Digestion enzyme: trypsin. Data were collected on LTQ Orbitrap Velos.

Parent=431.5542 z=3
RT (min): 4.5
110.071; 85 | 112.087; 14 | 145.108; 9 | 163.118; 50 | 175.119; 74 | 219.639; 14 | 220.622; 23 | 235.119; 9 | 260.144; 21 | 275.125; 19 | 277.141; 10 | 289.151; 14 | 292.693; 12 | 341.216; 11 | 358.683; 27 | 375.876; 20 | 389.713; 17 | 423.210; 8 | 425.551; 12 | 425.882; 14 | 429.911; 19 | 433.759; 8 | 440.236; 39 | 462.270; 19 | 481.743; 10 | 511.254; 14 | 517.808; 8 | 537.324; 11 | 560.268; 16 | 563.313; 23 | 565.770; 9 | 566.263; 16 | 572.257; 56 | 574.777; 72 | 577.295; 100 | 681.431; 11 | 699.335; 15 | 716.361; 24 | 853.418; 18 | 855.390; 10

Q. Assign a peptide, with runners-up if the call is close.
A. (itraq4)-HRYDHHQR, very likely

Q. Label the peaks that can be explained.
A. 175.12 (y1+), 440.24 (y3+), 220.62 (y3++), 577.30 (y4+), 289.15 (y4++), 855.39 (y6+), 219.64 (b2++), 716.36 (b4+), 358.68 (b4++), 853.42 (b5+), 423.21 (y3-NH3+), 560.27 (y4-NH3+), 699.34 (b4-NH3+), 425.55 (prec-H2O+++), 425.88 (prec-NH3+++), 275.13 (HH internal), 572.26 (RYDH internal), 110.07 (Imm-H), 112.09 (Imm-R-NH3), 145.11 (whole tag)

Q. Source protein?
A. MYG1 exonuclease (MYG1, Q9HB07), residues 103 to 110.

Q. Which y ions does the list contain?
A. y1, y3, y4 and y6.

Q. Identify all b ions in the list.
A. b2, b4 and b5.